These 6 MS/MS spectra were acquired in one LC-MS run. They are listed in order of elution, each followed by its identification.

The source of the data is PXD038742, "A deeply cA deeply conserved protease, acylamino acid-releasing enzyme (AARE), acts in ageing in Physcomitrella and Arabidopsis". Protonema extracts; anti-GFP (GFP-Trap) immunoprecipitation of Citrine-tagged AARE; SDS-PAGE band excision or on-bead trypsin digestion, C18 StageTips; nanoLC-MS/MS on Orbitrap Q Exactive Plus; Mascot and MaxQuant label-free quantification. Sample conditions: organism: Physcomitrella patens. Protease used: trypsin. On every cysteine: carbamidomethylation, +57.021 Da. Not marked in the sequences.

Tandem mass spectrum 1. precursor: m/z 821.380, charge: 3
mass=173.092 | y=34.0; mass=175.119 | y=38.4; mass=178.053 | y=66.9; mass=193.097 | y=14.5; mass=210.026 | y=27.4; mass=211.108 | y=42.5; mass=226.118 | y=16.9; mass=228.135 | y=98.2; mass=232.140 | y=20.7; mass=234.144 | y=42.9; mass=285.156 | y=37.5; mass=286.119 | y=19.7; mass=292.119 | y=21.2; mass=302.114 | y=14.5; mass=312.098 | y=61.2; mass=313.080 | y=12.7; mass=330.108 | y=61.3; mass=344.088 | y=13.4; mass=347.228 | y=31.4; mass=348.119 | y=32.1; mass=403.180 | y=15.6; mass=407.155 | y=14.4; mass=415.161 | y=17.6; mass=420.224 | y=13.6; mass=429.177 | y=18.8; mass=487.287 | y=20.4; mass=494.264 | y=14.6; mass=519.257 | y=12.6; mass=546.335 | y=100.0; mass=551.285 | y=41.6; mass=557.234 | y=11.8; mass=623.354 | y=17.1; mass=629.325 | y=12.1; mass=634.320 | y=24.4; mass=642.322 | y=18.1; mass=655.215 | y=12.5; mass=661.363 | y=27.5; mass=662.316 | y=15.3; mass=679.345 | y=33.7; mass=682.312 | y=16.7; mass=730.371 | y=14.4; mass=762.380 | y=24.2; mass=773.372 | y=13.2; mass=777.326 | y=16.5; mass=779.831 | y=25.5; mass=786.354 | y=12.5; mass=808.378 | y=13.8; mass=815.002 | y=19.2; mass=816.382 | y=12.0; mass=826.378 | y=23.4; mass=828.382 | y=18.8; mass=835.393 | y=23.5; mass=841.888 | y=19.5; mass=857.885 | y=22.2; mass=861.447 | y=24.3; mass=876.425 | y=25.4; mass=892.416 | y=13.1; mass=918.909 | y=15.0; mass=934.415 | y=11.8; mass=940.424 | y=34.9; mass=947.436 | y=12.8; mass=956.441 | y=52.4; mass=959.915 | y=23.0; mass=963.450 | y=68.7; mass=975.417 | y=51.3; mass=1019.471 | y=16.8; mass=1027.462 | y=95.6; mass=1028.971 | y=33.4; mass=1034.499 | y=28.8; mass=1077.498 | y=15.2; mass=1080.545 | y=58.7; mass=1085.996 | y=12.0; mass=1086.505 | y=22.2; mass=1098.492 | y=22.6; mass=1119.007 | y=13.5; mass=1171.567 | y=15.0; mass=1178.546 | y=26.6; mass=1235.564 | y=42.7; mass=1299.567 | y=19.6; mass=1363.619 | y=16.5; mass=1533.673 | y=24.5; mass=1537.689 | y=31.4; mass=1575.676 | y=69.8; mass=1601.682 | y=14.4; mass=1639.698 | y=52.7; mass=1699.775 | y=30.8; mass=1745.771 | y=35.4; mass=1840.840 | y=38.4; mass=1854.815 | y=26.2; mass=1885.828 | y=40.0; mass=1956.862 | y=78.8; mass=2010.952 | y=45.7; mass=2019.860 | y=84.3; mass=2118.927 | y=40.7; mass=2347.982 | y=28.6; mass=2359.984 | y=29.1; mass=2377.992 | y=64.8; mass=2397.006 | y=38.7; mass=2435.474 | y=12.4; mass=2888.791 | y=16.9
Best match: VQGYADKVSSGAGGSASNM(ox)QGM(ox)LSK
Est. probability: 99%
Alternative assignments: none close
Fragment ions: 228.135 is b2+; 1027.462 is y9+; 963.450 is y20-H2O++; 956.441 is b20++; 234.144 is y2+; 1235.564 is y13-CH4SO+; 211.108 is b2-NH3+; 551.285 is y5+; 285.156 is b3+; 940.424 is y8+; 679.345 is y6+; 347.228 is y3+; 1537.689 is y17-CH4SO+; 1034.499 is y10-CH4SO+; 1178.546 is y12-CH4SO+; 876.425 is y8-CH4SO+; 861.447 is b8+; 762.380 is b7+; 826.378 is y7+; 1098.492 is y10+; 487.287 is y5-CH4SO+; 1299.567 is y13+; 841.888 is y18-H2O++; 1363.619 is y15-CH4SO+; 662.316 is y6-NH3+; 494.264 is y4+; 1601.682 is y17+; 407.155 is GYAD internal; 808.378 is y7-H2O+; 947.436 is b20-H2O++; 519.257 is b5+

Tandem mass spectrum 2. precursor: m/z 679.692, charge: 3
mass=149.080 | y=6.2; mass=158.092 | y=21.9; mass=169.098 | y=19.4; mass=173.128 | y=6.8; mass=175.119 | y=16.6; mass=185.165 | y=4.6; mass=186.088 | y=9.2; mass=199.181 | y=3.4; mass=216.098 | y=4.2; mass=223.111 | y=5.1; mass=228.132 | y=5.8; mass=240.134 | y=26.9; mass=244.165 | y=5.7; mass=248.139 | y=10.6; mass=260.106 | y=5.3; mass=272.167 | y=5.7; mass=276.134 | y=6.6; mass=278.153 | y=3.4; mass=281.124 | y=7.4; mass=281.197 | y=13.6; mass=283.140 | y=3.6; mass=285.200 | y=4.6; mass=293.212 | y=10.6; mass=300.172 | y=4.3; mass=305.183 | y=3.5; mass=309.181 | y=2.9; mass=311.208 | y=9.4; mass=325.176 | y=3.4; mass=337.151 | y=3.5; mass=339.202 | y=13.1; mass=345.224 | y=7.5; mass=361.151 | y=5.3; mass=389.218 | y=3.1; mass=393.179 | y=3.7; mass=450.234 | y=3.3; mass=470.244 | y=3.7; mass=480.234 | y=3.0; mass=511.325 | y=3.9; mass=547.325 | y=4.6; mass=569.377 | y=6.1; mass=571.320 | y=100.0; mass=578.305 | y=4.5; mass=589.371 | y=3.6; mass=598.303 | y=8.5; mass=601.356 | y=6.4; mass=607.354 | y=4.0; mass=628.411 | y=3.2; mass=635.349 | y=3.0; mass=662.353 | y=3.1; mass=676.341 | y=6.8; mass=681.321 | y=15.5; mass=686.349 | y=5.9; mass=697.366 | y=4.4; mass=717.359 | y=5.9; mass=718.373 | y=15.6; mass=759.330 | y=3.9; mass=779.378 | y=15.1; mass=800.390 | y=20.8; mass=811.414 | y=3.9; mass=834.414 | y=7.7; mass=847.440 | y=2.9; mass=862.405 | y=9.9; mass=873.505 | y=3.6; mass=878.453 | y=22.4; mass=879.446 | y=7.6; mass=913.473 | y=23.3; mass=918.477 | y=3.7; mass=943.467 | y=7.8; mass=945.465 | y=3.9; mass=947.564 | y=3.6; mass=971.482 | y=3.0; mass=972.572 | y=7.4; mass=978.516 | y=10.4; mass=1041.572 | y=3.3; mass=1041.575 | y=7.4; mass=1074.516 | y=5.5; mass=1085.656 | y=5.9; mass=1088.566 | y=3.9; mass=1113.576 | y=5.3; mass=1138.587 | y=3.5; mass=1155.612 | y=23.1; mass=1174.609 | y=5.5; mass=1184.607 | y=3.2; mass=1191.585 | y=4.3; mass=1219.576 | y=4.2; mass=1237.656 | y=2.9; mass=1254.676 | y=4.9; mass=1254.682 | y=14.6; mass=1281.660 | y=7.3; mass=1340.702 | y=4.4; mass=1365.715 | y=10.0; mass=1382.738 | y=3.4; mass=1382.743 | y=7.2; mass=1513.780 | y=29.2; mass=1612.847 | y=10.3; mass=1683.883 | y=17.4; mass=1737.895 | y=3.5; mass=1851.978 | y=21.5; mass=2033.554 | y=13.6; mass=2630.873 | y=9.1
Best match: NAPAAVMQVNKLNDPEAVR
Est. probability: 99%
Alternative assignments: none close
Fragment ions: 571.320 is y5+; 1513.780 is y13+; 240.134 is APA internal; 913.473 is y8+; 1155.612 is y10+; 158.092 is a2+; 1851.978 is y17+; 800.390 is y7+; 169.098 is AP internal; 1683.883 is y15+; 175.119 is y1+; 1254.682 is y11+; 339.202 is PAAV internal; 1612.847 is y14+; 1365.715 is y12-NH3+; 186.088 is b2+; 598.303 is PAAVMQ internal; 345.224 is y3+; 686.349 is y6+; 228.132 is QV internal; 260.106 is MQ internal; 578.305 is y10++; 470.244 is PAAVM internal; 283.140 is b3+; 337.151 is b4-NH3+; 1737.895 is y16-NH3+; 1138.587 is y10-NH3+; 1382.738 is y12+; 1041.572 is y9+

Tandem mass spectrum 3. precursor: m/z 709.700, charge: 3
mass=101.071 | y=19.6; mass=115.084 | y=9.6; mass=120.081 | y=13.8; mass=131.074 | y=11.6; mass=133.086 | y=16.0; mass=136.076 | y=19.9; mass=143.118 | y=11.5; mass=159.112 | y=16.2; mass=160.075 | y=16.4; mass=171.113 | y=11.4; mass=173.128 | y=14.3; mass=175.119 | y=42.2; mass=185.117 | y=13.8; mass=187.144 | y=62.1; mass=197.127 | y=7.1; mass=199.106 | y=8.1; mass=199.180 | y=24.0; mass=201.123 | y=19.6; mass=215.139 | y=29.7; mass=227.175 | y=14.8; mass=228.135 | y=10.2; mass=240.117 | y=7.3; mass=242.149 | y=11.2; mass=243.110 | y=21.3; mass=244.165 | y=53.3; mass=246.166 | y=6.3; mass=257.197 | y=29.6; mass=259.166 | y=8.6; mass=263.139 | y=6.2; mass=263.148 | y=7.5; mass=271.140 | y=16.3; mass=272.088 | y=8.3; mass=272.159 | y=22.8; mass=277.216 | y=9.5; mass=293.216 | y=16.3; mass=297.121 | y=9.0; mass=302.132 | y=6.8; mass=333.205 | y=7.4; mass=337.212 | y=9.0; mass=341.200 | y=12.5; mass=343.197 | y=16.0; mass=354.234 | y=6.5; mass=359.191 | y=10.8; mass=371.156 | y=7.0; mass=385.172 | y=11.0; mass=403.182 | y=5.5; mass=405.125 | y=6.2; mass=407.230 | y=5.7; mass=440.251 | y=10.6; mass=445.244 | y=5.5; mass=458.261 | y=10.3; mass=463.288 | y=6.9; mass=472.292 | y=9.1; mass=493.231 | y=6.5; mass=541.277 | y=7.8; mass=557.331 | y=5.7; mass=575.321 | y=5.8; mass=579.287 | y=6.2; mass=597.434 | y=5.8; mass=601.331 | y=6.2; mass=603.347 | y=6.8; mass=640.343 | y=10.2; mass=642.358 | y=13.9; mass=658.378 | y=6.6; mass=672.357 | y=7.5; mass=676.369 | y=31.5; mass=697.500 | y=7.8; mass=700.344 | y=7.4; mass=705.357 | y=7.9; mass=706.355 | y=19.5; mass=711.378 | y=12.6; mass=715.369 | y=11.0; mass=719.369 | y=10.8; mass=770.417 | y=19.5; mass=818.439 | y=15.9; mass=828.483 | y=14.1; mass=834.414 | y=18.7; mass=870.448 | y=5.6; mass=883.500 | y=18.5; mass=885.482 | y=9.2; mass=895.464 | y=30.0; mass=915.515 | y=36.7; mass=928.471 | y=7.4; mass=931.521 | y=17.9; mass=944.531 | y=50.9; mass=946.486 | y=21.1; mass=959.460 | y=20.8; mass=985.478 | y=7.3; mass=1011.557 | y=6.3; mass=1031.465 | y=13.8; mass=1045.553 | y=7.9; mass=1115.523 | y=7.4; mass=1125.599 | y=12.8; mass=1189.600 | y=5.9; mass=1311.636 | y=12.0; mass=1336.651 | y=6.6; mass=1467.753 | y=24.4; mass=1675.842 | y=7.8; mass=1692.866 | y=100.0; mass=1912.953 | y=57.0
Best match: TLGYPQPVRDDNPVLESAR
Est. probability: 90%
Alternative assignments: none close
Fragment ions: 1692.866 is y15+; 187.144 is a2+; 1912.953 is y17+; 244.165 is a3+; 175.119 is y1+; 215.139 is b2+; 1467.753 is y13+; 272.159 is b3+; 136.076 is imm(Y); 101.071 is imm(Q); 885.482 is y8+; 1675.842 is y15-NH3+; 1115.523 is y10+; 928.471 is y16++; 197.127 is b2-H2O+; 575.321 is y5+

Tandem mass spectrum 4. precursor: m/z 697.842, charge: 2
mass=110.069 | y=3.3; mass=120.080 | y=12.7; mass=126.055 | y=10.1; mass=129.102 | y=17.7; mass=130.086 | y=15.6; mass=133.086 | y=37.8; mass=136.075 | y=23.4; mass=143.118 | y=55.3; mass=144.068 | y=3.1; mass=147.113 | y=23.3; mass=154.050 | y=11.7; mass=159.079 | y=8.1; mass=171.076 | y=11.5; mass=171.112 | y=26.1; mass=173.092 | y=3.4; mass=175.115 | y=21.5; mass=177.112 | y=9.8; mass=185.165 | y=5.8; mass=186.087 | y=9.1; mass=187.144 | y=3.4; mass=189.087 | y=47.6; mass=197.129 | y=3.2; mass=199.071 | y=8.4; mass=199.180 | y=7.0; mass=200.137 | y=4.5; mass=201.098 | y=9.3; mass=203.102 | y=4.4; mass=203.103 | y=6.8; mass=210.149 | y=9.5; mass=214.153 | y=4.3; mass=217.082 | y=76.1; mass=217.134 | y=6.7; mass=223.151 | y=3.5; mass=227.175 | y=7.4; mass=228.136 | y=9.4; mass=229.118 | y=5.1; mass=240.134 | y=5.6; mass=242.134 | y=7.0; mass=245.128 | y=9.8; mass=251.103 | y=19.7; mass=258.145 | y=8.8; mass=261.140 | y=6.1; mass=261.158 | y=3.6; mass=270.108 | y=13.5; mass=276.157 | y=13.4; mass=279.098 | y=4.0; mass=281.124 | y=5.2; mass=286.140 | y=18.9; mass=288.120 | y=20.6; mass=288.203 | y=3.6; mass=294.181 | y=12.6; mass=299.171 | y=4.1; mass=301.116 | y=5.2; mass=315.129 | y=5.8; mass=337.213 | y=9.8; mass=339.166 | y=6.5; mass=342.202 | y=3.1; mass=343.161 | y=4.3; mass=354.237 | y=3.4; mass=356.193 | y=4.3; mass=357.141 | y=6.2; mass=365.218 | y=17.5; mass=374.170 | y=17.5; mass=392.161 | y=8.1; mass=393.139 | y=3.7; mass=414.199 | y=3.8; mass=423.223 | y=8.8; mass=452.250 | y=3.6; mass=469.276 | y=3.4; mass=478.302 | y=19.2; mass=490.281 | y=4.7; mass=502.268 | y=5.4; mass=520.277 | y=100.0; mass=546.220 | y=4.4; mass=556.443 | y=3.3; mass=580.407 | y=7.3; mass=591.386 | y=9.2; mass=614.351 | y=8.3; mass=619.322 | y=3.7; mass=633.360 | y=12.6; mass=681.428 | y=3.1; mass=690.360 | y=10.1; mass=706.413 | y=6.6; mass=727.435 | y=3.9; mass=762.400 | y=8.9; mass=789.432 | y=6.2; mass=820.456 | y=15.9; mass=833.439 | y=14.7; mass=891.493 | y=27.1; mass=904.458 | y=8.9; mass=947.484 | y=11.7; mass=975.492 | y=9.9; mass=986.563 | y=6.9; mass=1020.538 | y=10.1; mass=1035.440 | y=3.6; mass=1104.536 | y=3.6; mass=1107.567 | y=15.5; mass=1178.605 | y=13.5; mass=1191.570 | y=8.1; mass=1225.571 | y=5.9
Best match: SEASEANDILAFK
Est. probability: 99%
Alternative assignments: none close
Fragment ions: 217.082 is b2+; 189.087 is a2+; 891.493 is y8+; 147.113 is y1+; 288.120 is b3+; 478.302 is y4+; 129.102 is y1-H2O+; 365.218 is y3+; 820.456 is y7+; 130.086 is y1-NH3+; 1107.567 is y10+; 270.108 is b3-H2O+; 1178.605 is y11+; 120.080 is imm(F); 294.181 is y2+; 1020.538 is y9+; 591.386 is y5+; 199.071 is b2-H2O+; 706.413 is y6+; 357.141 is b4-H2O+; 315.129 is EAN internal; 301.116 is AND internal; 343.161 is NDI internal; 414.199 is ANDI internal; 342.202 is DIL internal

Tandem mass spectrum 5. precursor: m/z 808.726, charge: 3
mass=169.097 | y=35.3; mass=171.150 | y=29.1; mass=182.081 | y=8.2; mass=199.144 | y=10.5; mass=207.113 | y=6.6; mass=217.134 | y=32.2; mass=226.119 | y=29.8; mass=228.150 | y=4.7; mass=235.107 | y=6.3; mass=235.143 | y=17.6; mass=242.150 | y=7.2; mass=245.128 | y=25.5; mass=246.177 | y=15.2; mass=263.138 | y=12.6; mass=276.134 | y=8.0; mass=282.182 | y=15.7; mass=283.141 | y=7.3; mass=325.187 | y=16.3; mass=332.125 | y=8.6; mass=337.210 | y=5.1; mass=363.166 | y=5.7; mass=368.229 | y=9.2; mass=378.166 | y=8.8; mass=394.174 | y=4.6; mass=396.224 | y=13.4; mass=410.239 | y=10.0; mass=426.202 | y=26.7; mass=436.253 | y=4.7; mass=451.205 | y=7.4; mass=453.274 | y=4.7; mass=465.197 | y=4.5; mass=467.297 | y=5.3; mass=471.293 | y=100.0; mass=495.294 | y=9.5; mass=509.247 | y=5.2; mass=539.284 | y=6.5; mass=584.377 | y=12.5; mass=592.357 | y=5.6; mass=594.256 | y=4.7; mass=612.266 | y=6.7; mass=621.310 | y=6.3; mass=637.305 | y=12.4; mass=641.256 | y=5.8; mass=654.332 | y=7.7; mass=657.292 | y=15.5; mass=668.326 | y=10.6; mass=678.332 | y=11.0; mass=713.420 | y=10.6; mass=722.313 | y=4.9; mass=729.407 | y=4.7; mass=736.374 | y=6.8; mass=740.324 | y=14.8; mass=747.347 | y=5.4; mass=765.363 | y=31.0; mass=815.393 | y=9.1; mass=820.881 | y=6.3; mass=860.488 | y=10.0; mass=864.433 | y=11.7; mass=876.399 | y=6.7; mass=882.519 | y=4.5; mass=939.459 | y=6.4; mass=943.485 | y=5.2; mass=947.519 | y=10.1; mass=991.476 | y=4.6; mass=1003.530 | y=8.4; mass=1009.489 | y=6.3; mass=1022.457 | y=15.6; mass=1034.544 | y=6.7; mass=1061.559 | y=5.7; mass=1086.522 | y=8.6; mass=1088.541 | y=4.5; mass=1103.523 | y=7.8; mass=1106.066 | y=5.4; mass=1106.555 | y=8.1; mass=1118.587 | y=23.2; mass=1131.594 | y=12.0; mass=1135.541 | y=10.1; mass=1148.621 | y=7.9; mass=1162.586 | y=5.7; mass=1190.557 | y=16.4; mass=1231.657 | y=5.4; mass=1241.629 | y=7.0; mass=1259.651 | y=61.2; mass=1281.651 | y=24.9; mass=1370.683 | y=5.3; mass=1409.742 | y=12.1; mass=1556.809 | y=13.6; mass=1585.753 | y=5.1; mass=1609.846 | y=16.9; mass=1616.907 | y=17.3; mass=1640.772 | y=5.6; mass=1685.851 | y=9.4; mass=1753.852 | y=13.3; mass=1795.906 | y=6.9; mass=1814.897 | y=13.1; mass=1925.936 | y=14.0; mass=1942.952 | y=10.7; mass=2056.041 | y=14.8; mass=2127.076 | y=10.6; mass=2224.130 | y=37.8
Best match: VYDSFQPGAGLVSGGLGHQQPFY
Est. probability: 99%
Alternative assignments: none close
Fragment ions: 426.202 is y3+; 245.128 is b2-H2O+; 235.143 is a2+; 1190.557 is y11+; 1022.457 is b10+; 740.324 is b6+; 263.138 is b2+; 1942.952 is y19-NH3+; 1135.541 is b11+; 378.166 is b3+; 182.081 is y1+; 1103.523 is y10+; 612.266 is b5+; 876.399 is y7+; 722.313 is b6-H2O+; 594.256 is b5-H2O+; 991.476 is b20-NH3++; 465.197 is b4+
Further peaks fit a co-eluting peptide: VVPALQEEFKYGNSFEIPQVK (3+, m/z 808.09): 199.144 is b2+; 471.293 is y4+; 584.377 is y5+; 713.420 is y6+; 860.488 is y7+; 947.519 is y8+; 1061.559 is y9+; 1118.587 is y10+; 1281.651 is y11+; 1409.742 is y12+; 1556.809 is y13+; 1685.851 is y14+; 1814.897 is y15+; 2056.041 is y17+; 2127.076 is y18+; 2224.130 is y19+

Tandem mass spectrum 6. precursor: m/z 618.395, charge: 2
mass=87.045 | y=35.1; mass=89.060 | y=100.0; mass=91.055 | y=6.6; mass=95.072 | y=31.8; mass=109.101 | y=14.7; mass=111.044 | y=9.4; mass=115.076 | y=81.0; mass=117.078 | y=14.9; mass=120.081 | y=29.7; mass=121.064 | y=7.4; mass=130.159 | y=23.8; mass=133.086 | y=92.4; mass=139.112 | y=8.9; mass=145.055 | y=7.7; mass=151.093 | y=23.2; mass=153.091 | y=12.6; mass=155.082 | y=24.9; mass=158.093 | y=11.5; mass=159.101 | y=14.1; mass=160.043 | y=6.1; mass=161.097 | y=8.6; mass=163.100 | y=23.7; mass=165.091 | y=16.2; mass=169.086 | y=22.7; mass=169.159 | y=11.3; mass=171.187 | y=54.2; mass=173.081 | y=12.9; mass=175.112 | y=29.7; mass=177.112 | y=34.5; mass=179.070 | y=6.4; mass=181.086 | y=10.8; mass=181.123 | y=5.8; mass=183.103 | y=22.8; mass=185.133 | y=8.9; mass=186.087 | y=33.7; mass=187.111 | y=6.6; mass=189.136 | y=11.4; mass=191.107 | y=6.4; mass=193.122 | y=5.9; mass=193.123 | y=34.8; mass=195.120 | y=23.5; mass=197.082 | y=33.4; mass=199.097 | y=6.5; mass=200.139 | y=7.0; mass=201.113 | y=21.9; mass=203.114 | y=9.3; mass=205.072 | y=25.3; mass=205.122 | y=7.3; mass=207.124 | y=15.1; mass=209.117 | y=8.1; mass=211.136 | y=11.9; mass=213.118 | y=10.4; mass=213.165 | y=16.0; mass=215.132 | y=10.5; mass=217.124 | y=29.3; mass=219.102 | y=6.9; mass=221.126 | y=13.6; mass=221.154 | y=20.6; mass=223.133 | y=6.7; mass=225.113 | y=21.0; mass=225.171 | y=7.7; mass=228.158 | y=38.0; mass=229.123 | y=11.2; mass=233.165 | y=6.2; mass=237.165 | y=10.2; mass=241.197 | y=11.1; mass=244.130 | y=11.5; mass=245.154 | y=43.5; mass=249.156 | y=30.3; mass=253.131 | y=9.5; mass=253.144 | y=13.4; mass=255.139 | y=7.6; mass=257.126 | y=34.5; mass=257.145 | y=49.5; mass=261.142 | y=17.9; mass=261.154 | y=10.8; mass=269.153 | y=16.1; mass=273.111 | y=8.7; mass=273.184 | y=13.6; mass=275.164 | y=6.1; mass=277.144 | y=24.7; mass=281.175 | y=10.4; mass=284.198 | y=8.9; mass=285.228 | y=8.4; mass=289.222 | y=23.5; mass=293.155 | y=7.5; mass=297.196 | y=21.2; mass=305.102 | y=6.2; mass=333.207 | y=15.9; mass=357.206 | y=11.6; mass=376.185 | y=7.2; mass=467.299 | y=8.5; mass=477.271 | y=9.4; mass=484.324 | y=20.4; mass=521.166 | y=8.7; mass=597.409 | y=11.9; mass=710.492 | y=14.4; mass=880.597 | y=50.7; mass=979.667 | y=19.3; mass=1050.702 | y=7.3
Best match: NAAVGLLLPVIR
Est. probability: 90%
Alternative assignments: none close
Fragment ions: 880.597 is y8+; 257.126 is b3+; 186.087 is b2+; 484.324 is y4+; 979.667 is y9+; 710.492 is y6+; 597.409 is y5+; 158.093 is a2+; 467.299 is y4-NH3+; 1050.702 is y10+